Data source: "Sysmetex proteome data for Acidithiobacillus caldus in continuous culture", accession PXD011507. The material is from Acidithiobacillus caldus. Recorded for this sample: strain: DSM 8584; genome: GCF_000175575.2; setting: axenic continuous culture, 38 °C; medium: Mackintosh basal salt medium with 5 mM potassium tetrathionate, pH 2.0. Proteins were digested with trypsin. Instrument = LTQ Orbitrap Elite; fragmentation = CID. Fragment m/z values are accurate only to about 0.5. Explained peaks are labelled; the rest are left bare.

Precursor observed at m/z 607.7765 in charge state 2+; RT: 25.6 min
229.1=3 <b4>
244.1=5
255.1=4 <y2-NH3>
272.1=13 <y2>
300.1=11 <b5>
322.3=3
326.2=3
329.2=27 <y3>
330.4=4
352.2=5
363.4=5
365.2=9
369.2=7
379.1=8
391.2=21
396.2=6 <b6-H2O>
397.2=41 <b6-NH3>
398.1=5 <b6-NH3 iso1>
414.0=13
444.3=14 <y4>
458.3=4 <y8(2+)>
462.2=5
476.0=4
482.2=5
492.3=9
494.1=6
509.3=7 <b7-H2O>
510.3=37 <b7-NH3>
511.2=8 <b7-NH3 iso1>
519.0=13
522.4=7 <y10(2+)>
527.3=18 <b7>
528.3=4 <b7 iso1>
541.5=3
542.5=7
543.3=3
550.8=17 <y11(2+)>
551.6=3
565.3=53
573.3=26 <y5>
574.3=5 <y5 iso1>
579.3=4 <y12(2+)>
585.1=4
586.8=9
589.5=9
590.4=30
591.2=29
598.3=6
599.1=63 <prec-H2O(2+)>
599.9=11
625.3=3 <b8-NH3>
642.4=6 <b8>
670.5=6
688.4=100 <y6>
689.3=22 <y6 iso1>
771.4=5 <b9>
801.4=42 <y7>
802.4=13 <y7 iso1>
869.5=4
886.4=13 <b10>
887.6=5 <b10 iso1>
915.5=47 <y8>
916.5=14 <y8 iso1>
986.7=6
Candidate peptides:
1. GGGGANLDEDGPR (99%)
Mods: none | Formula: C47H75N17O21 | Mass error: +5.0 ppm | Matched intensity: 66% | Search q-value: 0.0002 | Neutral mass: 1213.538 Da | Residues the ladder does not order: P12-R13